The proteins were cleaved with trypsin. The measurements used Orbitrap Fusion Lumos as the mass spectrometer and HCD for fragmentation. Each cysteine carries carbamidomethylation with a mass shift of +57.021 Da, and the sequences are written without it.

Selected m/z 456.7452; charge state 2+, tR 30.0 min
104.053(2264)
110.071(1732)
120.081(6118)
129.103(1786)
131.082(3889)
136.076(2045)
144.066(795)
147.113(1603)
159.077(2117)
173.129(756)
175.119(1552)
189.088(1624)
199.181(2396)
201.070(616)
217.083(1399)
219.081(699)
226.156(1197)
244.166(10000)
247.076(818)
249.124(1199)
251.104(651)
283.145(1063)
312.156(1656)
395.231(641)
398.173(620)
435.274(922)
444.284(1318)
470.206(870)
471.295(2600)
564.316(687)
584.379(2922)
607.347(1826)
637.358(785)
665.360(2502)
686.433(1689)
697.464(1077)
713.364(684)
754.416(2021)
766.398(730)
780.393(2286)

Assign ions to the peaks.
{"y1": 147.113, "y2": 244.166, "y4": 444.284, "y5": 607.347, "y6": 754.416, "b2": 159.077, "y1-H2O": 129.103, "y2-H2O": 226.156, "a2": 131.082, "internal YS": 251.104, "internal FYS": 398.173, "imm(F)": 120.081, "imm(Y)": 136.076}

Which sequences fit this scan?
SAFYSLPK [high]
Likely also present: MDTEFLR [z=2] - y1 175.119, b2 247.076, y3 435.274, y4 564.316, y5 665.360, y6 780.393